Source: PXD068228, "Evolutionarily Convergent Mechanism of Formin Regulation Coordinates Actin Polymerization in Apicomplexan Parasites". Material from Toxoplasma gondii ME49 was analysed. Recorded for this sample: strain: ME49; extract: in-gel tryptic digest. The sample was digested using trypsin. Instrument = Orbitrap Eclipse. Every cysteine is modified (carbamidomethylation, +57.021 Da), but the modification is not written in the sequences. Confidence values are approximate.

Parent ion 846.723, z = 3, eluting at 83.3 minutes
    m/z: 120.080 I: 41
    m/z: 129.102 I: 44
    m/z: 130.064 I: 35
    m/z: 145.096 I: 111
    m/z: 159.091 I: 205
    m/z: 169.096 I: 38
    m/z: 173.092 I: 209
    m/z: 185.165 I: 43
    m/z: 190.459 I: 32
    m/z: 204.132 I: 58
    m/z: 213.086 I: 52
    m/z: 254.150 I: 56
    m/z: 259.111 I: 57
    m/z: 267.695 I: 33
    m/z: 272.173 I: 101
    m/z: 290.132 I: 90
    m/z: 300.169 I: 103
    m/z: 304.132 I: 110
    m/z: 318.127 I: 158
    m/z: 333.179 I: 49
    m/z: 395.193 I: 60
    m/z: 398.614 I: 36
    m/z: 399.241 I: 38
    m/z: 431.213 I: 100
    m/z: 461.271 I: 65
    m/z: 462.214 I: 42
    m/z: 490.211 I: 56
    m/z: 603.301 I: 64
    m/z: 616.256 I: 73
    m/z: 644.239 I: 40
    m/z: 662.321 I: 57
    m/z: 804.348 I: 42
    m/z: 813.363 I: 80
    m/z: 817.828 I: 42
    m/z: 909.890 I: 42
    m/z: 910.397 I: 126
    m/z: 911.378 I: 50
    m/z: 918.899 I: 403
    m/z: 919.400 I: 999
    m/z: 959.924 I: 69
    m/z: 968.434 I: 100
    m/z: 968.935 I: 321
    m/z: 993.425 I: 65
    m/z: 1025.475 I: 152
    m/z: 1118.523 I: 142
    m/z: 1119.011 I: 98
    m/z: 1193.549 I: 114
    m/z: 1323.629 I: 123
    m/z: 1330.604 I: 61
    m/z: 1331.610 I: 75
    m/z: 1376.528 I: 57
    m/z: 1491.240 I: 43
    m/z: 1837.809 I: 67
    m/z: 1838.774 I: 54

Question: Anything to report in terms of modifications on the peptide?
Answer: Negative.

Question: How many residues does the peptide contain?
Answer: It contains 21 residues.

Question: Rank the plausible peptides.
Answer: TAMWLVPDMYHSLCQEDKEGK
Match probability: 99%

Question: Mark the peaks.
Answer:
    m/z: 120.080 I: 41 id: unassigned
    m/z: 129.102 I: 44 id: y(1)-H2O
    m/z: 130.064 I: 35 id: unassigned
    m/z: 145.096 I: 111 id: a(2)
    m/z: 159.091 I: 205 id: Imm-W
    m/z: 169.096 I: 38 id: unassigned
    m/z: 173.092 I: 209 id: b(2)
    m/z: 185.165 I: 43 id: unassigned
    m/z: 190.459 I: 32 id: unassigned
    m/z: 204.132 I: 58 id: y(2)
    m/z: 213.086 I: 52 id: unassigned
    m/z: 254.150 I: 56 id: unassigned
    m/z: 259.111 I: 57 id: unassigned
    m/z: 267.695 I: 33 id: unassigned
    m/z: 272.173 I: 101 id: unassigned
    m/z: 290.132 I: 90 id: unassigned
    m/z: 300.169 I: 103 id: unassigned
    m/z: 304.132 I: 110 id: b(3)
    m/z: 318.127 I: 158 id: unassigned
    m/z: 333.179 I: 49 id: y(3)
    m/z: 395.193 I: 60 id: unassigned
    m/z: 398.614 I: 36 id: unassigned
    m/z: 399.241 I: 38 id: WLV internal
    m/z: 431.213 I: 100 id: MWL internal
    m/z: 461.271 I: 65 id: y(4)
    m/z: 462.214 I: 42 id: a(4)
    m/z: 490.211 I: 56 id: b(4)
    m/z: 603.301 I: 64 id: b(5)
    m/z: 616.256 I: 73 id: unassigned
    m/z: 644.239 I: 40 id: unassigned
    m/z: 662.321 I: 57 id: unassigned
    m/z: 804.348 I: 42 id: y(13)-NH3++
    m/z: 813.363 I: 80 id: unassigned
    m/z: 817.828 I: 42 id: unassigned
    m/z: 909.890 I: 42 id: y(15)-H2O++
    m/z: 910.397 I: 126 id: y(15)-NH3++
    m/z: 911.378 I: 50 id: unassigned
    m/z: 918.899 I: 403 id: y(15)++
    m/z: 919.400 I: 999 id: unassigned
    m/z: 959.924 I: 69 id: y(16)-NH3++
    m/z: 968.434 I: 100 id: y(16)++
    m/z: 968.935 I: 321 id: unassigned
    m/z: 993.425 I: 65 id: y(8)
    m/z: 1025.475 I: 152 id: unassigned
    m/z: 1118.523 I: 142 id: unassigned
    m/z: 1119.011 I: 98 id: unassigned
    m/z: 1193.549 I: 114 id: y(10)
    m/z: 1323.629 I: 123 id: unassigned
    m/z: 1330.604 I: 61 id: y(11)
    m/z: 1331.610 I: 75 id: y(11) M+1
    m/z: 1376.528 I: 57 id: unassigned
    m/z: 1491.240 I: 43 id: unassigned
    m/z: 1837.809 I: 67 id: unassigned
    m/z: 1838.774 I: 54 id: unassigned